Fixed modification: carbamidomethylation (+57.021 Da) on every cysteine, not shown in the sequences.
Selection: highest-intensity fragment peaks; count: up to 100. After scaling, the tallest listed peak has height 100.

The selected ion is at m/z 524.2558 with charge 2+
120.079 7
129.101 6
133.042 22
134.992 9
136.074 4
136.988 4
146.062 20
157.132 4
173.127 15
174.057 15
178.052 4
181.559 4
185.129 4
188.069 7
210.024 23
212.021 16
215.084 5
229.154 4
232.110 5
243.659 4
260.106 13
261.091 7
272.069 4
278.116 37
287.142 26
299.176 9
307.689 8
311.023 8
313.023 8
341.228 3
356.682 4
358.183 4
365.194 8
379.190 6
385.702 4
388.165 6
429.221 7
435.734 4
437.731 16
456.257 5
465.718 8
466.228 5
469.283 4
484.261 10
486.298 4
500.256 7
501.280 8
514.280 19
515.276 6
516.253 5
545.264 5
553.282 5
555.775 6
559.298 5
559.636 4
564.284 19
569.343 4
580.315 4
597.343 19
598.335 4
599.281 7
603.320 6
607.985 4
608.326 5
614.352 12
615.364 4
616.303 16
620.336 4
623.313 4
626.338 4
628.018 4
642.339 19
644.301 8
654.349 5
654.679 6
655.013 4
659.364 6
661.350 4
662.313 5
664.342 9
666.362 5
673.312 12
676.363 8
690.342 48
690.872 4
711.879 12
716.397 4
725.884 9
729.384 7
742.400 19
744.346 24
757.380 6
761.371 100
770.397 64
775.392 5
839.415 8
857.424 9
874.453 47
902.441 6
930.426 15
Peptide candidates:
1. [Acetyl]-MIARQQCV	almost certain
Modified residues: acetylation on the N-terminus; Molecular formula: C42H74N14O13S2; Error: -2.9 ppm; Share of listed intensity explained: 49%; Backbone bonds with an ion: 7 of 7; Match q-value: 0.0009; From protein: Keratin, type II cytoskeletal 4 (KRT4, P19013); Neutral mass: 1046.497 Da
Interpreted peaks: 133.042: imm(C(cam)), 146.062: a1, 157.132: int IA-CO, 174.057: b1, 185.129: int IA, 260.106: y2-H2O, 278.116: y2, 287.142: b2, 341.228: int IAR, 358.183: b3, 385.702: b6^2+, 388.165: y3-H2O, 429.221: y7-NH3^2+, 437.731: y7^2+, 465.718: b7^2+, 484.261: int ARQQ, 514.280: b4, 642.339: b5, 673.312: y5-NH3, 742.400: a6, 744.346: y6-NH3, 761.371: y6, 770.397: b6, 857.424: y7-NH3, 874.453: y7, 930.426: b7

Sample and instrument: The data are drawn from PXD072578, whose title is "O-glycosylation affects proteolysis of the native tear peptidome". Sample species: Homo sapiens. Conditions of this sample: material: tear fluid; extract: endogenous peptides (10 kDa filtrate). Which protease was used? None; the peptides were measured undigested. MS2 spectra: HCD, acquired on Orbitrap Eclipse.